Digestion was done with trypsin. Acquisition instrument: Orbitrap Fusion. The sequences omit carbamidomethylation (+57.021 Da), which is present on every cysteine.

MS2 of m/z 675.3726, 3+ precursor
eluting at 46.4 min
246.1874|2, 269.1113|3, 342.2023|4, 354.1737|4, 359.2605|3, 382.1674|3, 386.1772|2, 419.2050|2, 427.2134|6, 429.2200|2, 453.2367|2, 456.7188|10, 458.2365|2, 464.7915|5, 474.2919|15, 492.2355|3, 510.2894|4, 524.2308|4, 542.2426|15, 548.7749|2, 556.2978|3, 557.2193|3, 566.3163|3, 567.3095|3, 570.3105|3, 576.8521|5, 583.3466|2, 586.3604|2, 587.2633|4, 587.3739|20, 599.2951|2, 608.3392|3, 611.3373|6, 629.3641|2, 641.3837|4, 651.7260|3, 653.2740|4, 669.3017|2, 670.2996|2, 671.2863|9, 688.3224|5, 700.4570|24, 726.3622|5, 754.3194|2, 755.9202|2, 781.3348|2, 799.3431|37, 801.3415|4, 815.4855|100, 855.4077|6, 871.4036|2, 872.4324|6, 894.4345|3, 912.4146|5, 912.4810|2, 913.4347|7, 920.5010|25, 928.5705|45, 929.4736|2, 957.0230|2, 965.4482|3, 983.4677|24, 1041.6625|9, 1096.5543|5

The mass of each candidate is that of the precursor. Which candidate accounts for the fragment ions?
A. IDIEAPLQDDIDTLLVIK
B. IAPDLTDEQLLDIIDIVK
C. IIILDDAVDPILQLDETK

B
Ion matches (b and y): 2 for A, 15 for B and 1 for C.

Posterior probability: 0.99
Fragment matches: 359.2605 y3; 474.2919 y4; 587.3739 y5; 700.4570 y6; 815.4855 y7; 928.5705 y8; 464.7915 y8^2+; 1041.6625 y9; 920.5010 y16^2+; 510.2894 b5; 611.3373 b6; 726.3622 b7; 855.4077 b8; 983.4677 b9; 1096.5543 b10; 576.8521 y10-NH3^2+; 965.4482 b9-H2O; 583.3466 a6; 342.2023 internal LLD; 542.2426 internal PDLTD; 671.2863 internal PDLTDE